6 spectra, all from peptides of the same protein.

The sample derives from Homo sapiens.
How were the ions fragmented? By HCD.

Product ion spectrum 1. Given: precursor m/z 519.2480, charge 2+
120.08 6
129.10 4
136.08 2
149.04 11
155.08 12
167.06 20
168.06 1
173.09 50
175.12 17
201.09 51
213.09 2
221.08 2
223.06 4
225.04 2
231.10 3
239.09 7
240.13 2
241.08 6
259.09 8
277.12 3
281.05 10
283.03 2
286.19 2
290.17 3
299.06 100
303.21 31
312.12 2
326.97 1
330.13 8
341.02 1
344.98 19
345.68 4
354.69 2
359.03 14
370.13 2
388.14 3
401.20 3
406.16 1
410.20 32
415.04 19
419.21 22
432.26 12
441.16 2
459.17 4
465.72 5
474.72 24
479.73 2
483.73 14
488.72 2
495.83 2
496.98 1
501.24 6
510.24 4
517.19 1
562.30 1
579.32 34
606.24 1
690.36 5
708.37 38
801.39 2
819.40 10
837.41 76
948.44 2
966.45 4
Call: AEEEFEKR
Reliability: 0.99
Also possible: none in contention
What each peak is:
120.08 6 Imm-F
129.10 4 unknown
136.08 2 unknown
149.04 11 unknown
155.08 12 unknown
167.06 20 unknown
168.06 1 unknown
173.09 50 a2
175.12 17 y1
201.09 51 b2
213.09 2 unknown
221.08 2 unknown
223.06 4 unknown
225.04 2 unknown
231.10 3 int EE-CO
239.09 7 unknown
240.13 2 unknown
241.08 6 int EE-H2O
259.09 8 int EE
277.12 3 int EF
281.05 10 unknown
283.03 2 unknown
286.19 2 y2-NH3
290.17 3 y4++
299.06 100 unknown
303.21 31 y2
312.12 2 b3-H2O
326.97 1 unknown
330.13 8 b3
341.02 1 unknown
344.98 19 unknown
345.68 4 y5-H2O++
354.69 2 y5++
359.03 14 unknown
370.13 2 unknown
388.14 3 unknown
401.20 3 unknown
406.16 1 int EEF
410.20 32 y6-H2O++
415.04 19 unknown
419.21 22 y6++
432.26 12 y3
441.16 2 b4-H2O
459.17 4 b4
465.72 5 unknown
474.72 24 y7-H2O++
479.73 2 unknown
483.73 14 y7++
488.72 2 unknown
495.83 2 unknown
496.98 1 unknown
501.24 6 unknown
510.24 4 precursor-H2O++
517.19 1 unknown
562.30 1 y4-NH3
579.32 34 y4
606.24 1 b5
690.36 5 y5-H2O
708.37 38 y5
801.39 2 unknown
819.40 10 y6-H2O
837.41 76 y6
948.44 2 y7-H2O
966.45 4 y7

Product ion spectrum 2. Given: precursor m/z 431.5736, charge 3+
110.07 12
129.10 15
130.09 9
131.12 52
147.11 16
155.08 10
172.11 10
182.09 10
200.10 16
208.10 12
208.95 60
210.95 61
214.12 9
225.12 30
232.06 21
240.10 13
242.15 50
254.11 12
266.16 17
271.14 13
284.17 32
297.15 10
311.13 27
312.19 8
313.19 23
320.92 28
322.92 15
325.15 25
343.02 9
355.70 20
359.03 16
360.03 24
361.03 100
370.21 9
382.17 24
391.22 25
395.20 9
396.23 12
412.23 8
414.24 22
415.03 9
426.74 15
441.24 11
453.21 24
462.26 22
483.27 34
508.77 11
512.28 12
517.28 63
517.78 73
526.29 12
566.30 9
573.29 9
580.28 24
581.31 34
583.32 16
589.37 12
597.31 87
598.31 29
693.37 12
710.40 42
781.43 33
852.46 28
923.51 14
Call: LQQAAALNAQHK
Reliability: 0.99
Also possible: none in contention
What each peak is:
110.07 12 Imm-H
129.10 15 y1-H2O
130.09 9 y1-NH3
131.12 52 unknown
147.11 16 y1
155.08 10 unknown
172.11 10 int QA-CO
182.09 10 unknown
200.10 16 int QA
208.10 12 unknown
208.95 60 unknown
210.95 61 unknown
214.12 9 int AAA
225.12 30 b2-NH3
232.06 21 unknown
240.10 13 unknown
242.15 50 b2
254.11 12 unknown
266.16 17 y2-H2O
271.14 13 int QAA
284.17 32 y2
297.15 10 unknown
311.13 27 unknown
312.19 8 unknown
313.19 23 unknown
320.92 28 unknown
322.92 15 unknown
325.15 25 unknown
343.02 9 unknown
355.70 20 y6++
359.03 16 unknown
360.03 24 unknown
361.03 100 unknown
370.21 9 b3
382.17 24 unknown
391.22 25 y7++
395.20 9 y3-NH3
396.23 12 unknown
412.23 8 y3
414.24 22 unknown
415.03 9 unknown
426.74 15 y8++
441.24 11 b4
453.21 24 unknown
462.26 22 y9++
483.27 34 y4
508.77 11 unknown
512.28 12 b5
517.28 63 unknown
517.78 73 y10-NH3++
526.29 12 y10++
566.30 9 b6-NH3
573.29 9 unknown
580.28 24 y5-NH3
581.31 34 unknown
583.32 16 b6
589.37 12 unknown
597.31 87 y5
598.31 29 unknown
693.37 12 y6-NH3
710.40 42 y6
781.43 33 y7
852.46 28 y8
923.51 14 y9

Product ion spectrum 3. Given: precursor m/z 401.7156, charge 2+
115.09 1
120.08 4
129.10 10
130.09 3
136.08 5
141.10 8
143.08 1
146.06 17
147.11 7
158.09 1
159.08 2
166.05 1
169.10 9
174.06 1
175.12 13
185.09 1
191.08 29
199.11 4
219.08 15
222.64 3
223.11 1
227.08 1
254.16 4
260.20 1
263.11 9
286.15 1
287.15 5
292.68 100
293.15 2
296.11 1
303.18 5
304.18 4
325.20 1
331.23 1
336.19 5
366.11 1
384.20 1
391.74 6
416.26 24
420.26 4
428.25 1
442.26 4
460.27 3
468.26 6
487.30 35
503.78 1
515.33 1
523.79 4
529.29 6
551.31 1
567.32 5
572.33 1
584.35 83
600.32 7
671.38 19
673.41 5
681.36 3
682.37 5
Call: MSPALQR
Reliability: 0.99
Also possible: none in contention
What each peak is:
115.09 1 unknown
120.08 4 unknown
129.10 10 unknown
130.09 3 unknown
136.08 5 unknown
141.10 8 int PA-CO
143.08 1 unknown
146.06 17 unknown
147.11 7 unknown
158.09 1 y1-NH3
159.08 2 unknown
166.05 1 unknown
169.10 9 int PA
174.06 1 unknown
175.12 13 y1
185.09 1 int SP
191.08 29 a2
199.11 4 unknown
219.08 15 b2
222.64 3 unknown
223.11 1 unknown
227.08 1 unknown
254.16 4 unknown
260.20 1 unknown
263.11 9 unknown
286.15 1 y2-NH3
287.15 5 unknown
292.68 100 y5++
293.15 2 unknown
296.11 1 unknown
303.18 5 y2
304.18 4 unknown
325.20 1 unknown
331.23 1 unknown
336.19 5 y6++
366.11 1 unknown
384.20 1 unknown
391.74 6 unknown
416.26 24 y3
420.26 4 unknown
428.25 1 unknown
442.26 4 unknown
460.27 3 unknown
468.26 6 unknown
487.30 35 y4
503.78 1 unknown
515.33 1 unknown
523.79 4 unknown
529.29 6 unknown
551.31 1 unknown
567.32 5 unknown
572.33 1 unknown
584.35 83 y5
600.32 7 unknown
671.38 19 y6
673.41 5 unknown
681.36 3 unknown
682.37 5 unknown

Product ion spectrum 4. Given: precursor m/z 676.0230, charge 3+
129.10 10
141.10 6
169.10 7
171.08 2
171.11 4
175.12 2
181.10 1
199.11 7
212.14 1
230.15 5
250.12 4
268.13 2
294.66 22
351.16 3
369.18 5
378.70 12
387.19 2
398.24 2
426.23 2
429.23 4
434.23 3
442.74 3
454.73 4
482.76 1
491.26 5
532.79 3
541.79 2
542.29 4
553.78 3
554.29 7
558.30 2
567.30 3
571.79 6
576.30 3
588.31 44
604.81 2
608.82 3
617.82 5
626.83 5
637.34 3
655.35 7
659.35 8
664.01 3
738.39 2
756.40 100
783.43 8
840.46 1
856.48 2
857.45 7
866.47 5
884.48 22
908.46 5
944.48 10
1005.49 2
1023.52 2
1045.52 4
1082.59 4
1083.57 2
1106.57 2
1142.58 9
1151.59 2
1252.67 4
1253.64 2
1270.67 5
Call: KTPASGLQTPTSTPAPGSATR
Reliability: 0.99
Also possible: none in contention
What each peak is:
129.10 10 unknown
141.10 6 int PA-CO
169.10 7 int PA
171.08 2 unknown
171.11 4 int GL
175.12 2 y1
181.10 1 int TP-H2O
199.11 7 int TP
212.14 1 b2-H2O
230.15 5 b2
250.12 4 unknown
268.13 2 unknown
294.66 22 y6++
351.16 3 unknown
369.18 5 unknown
378.70 12 y8++
387.19 2 int TPTS
398.24 2 b4
426.23 2 int PASGL
429.23 4 y9++
434.23 3 y4
442.74 3 b9++
454.73 4 unknown
482.76 1 b10-NH3++
491.26 5 y5
532.79 3 b11-H2O++
541.79 2 b11++
542.29 4 b6
553.78 3 unknown
554.29 7 int PASGLQ
558.30 2 unknown
567.30 3 unknown
571.79 6 y12++
576.30 3 b12-H2O++
588.31 44 y6
604.81 2 unknown
608.82 3 unknown
617.82 5 unknown
626.83 5 b13-H2O++
637.34 3 unknown
655.35 7 unknown
659.35 8 y7
664.01 3 unknown
738.39 2 y8-H2O
756.40 100 y8
783.43 8 b8
840.46 1 unknown
856.48 2 a9
857.45 7 y9
866.47 5 b9-H2O
884.48 22 b9
908.46 5 unknown
944.48 10 y10
1005.49 2 unknown
1023.52 2 unknown
1045.52 4 y11
1082.59 4 b11
1083.57 2 unknown
1106.57 2 unknown
1142.58 9 y12
1151.59 2 unknown
1252.67 4 b13-H2O
1253.64 2 b13-NH3
1270.67 5 b13

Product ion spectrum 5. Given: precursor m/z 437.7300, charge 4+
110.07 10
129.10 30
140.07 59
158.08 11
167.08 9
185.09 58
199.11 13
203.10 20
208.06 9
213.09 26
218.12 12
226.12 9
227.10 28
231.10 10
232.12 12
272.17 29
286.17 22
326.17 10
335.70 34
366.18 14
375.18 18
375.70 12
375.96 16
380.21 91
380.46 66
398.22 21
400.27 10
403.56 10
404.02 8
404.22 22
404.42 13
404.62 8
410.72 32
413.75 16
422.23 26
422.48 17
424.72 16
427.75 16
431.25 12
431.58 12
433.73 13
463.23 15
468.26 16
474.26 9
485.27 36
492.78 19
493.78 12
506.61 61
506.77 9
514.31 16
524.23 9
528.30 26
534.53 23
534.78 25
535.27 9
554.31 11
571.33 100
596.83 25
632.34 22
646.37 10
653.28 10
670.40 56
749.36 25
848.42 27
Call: ETPEVHAGTGVVGNKPR
Reliability: 0.90
Also possible: none in contention
What each peak is:
110.07 10 Imm-H
129.10 30 unknown
140.07 59 unknown
158.08 11 unknown
167.08 9 unknown
185.09 58 unknown
199.11 13 unknown
203.10 20 a2
208.06 9 unknown
213.09 26 b2-H2O
218.12 12 unknown
226.12 9 unknown
227.10 28 unknown
231.10 10 b2
232.12 12 unknown
272.17 29 y2
286.17 22 y5++
326.17 10 int PEV
335.70 34 y6++
366.18 14 int EVH
375.18 18 unknown
375.70 12 unknown
375.96 16 unknown
380.21 91 y15++++
380.46 66 y15++++ M+1
398.22 21 y12+++
400.27 10 y3
403.56 10 unknown
404.02 8 unknown
404.22 22 unknown
404.42 13 unknown
404.62 8 unknown
410.72 32 unknown
413.75 16 y8++
422.23 26 unknown
422.48 17 unknown
424.72 16 unknown
427.75 16 unknown
431.25 12 y13+++
431.58 12 y13+++ M+1
433.73 13 unknown
463.23 15 int PEVH
468.26 16 unknown
474.26 9 y14+++
485.27 36 unknown
492.78 19 y10++
493.78 12 unknown
506.61 61 y15+++
506.77 9 unknown
514.31 16 y4
524.23 9 unknown
528.30 26 y11++
534.53 23 unknown
534.78 25 unknown
535.27 9 unknown
554.31 11 y5-NH3
571.33 100 y5
596.83 25 y12++
632.34 22 unknown
646.37 10 y13++
653.28 10 unknown
670.40 56 y6
749.36 25 unknown
848.42 27 unknown

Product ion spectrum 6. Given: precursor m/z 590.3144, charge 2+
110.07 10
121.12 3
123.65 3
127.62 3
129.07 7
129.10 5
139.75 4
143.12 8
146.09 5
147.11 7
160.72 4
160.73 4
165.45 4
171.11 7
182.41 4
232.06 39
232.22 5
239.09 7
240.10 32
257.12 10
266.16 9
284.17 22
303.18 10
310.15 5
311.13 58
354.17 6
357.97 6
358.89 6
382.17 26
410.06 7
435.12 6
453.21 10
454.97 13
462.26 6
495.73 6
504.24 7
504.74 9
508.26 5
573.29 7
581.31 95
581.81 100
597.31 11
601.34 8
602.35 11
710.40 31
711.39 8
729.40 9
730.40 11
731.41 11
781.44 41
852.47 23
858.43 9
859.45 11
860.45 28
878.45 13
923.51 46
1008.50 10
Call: QQAAALNAQHK
Reliability: 0.99
Also possible: none in contention
What each peak is:
110.07 10 Imm-H
121.12 3 unknown
123.65 3 unknown
127.62 3 unknown
129.07 7 unknown
129.10 5 y1-H2O
139.75 4 unknown
143.12 8 unknown
146.09 5 unknown
147.11 7 y1
160.72 4 unknown
160.73 4 unknown
165.45 4 unknown
171.11 7 unknown
182.41 4 unknown
232.06 39 unknown
232.22 5 unknown
239.09 7 unknown
240.10 32 b2-NH3
257.12 10 b2
266.16 9 y2-H2O
284.17 22 y2
303.18 10 unknown
310.15 5 b3-H2O
311.13 58 b3-NH3
354.17 6 unknown
357.97 6 unknown
358.89 6 unknown
382.17 26 b4-NH3
410.06 7 unknown
435.12 6 unknown
453.21 10 b5-NH3
454.97 13 unknown
462.26 6 y9++
495.73 6 unknown
504.24 7 unknown
504.74 9 unknown
508.26 5 b10-H2O++
573.29 7 unknown
581.31 95 precursor-H2O++
581.81 100 precursor-NH3++
597.31 11 y5
601.34 8 unknown
602.35 11 unknown
710.40 31 y6
711.39 8 unknown
729.40 9 unknown
730.40 11 unknown
731.41 11 unknown
781.44 41 y7
852.47 23 y8
858.43 9 unknown
859.45 11 unknown
860.45 28 unknown
878.45 13 b9-H2O
923.51 46 y9
1008.50 10 unknown

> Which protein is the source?
Splicing factor ESS-2 homolog (ESS2, Q96DF8).

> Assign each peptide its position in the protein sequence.
ETPEVHAGTGVVGNKPR (109-125), AEEEFEKR (184-191), LQQAAALNAQHK (265-276), QQAAALNAQHK (266-276), MSPALQR (394-400), KTPASGLQTPTSTPAPGSATR (429-449).

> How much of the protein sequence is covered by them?
The covered part amounts to 65 of 476 residues (14%).